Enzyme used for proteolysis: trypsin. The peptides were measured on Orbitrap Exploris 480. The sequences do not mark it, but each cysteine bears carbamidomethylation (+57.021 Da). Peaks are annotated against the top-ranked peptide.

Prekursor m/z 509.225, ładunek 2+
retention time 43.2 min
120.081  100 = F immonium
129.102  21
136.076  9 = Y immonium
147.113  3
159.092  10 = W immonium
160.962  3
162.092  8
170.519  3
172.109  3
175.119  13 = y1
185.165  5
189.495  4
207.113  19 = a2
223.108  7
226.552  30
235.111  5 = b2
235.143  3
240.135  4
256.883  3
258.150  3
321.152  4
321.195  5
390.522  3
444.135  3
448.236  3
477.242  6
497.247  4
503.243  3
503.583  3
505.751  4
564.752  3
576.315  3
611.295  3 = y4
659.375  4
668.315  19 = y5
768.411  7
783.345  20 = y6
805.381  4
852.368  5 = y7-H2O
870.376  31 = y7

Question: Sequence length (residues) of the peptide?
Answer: The peptide has 8 residues.

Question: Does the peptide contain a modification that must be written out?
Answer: No modifications to list.

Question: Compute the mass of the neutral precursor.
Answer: Applying (m/z − 1.00728) × 2 yields 1016.435 Da.

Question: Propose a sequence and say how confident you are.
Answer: FSDGSWYR
Confidence: 0.99

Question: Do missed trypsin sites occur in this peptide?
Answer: None present.

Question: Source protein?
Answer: Transcription factor (DAEQUDRAFT_696411, A0A165MPC0, Daedalea quercina), residues 730 to 737 (shared; other genes: 1).

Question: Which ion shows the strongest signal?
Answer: For m/z 120.081, the assignment is F immonium: the immonium ion of phenylalanine.

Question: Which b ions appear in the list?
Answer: b2.